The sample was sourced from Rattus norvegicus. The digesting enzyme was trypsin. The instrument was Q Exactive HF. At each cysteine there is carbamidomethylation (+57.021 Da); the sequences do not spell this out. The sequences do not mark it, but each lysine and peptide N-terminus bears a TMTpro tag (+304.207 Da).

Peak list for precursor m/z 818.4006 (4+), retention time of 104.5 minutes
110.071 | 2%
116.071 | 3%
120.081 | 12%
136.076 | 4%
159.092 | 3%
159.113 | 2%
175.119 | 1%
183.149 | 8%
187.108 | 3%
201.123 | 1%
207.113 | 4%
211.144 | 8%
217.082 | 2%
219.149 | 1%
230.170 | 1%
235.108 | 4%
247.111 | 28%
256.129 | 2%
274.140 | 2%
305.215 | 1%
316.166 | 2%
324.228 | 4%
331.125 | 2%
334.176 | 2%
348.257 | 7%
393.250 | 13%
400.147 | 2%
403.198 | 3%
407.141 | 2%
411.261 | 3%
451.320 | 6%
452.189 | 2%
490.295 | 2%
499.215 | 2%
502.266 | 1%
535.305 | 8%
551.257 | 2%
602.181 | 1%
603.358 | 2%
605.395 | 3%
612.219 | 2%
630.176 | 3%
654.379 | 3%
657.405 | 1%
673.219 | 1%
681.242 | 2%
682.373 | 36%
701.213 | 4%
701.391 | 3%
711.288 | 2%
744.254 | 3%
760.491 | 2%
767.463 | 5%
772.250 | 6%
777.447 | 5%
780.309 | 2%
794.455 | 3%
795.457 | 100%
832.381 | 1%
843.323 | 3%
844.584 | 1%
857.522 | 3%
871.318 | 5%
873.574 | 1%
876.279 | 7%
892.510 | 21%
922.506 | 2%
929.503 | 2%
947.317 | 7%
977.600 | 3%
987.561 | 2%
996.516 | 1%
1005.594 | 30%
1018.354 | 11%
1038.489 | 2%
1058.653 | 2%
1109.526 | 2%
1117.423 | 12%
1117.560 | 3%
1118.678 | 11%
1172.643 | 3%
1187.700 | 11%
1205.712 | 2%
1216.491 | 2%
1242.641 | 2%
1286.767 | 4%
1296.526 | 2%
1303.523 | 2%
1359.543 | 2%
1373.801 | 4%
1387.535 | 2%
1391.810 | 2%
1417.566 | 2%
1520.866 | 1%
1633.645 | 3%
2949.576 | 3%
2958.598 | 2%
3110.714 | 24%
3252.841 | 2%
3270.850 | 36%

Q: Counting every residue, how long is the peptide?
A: 27 residues long.

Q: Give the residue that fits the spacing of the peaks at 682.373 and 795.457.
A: The spacing of 113.084 matches leucine or isoleucine (L/I), whose residue mass is 113.084.

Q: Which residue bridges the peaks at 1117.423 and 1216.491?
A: The separation is 99.068, consistent with valine (V) at residue mass 99.068.

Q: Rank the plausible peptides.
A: TEFLPLLSVSFVSENSVVAAGHDCCPM
Estimated confidence: 0.99

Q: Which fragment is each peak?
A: {"795.457": "b(4)+", "682.373": "b(3)+", "1005.594": "b(6)+", "247.111": "y(2)+", "892.510": "b(5)+", "120.081": "Imm-F", "1117.423": "y(10)+", "1118.678": "b(7)+", "1187.700": "b(8)-H2O+", "1018.354": "y(9)+", "535.305": "b(2)+", "183.149": "int(LP-CO)", "211.144": "int(LP)", "947.317": "y(8)+", "876.279": "y(7)+", "767.463": "a(4)+", "777.447": "b(4)-H2O+", "1286.767": "b(9)-H2O+", "324.228": "int(LPL)", "1373.801": "b(10)-H2O+", "235.108": "int(SF)", "207.113": "int(SF-CO)", "1633.645": "y(15)+", "187.108": "int(SV)", "654.379": "a(3)+", "411.261": "int(PLLS)", "977.600": "a(6)+", "334.176": "int(VSF)", "1216.491": "y(11)+", "1303.523": "y(12)+", "256.129": "int(SVS-H2O)", "407.141": "y(3)+", "1417.566": "y(13)+", "110.071": "Imm-H", "159.113": "int(SV-CO)", "1391.810": "b(10)+", "331.125": "int(SEN)", "316.166": "int(VSF-H2O)", "1205.712": "b(8)+", "217.082": "int(SE)", "274.140": "int(SVS)", "201.123": "int(LS)", "305.215": "cleaved tag", "1520.866": "b(11)-H2O+"}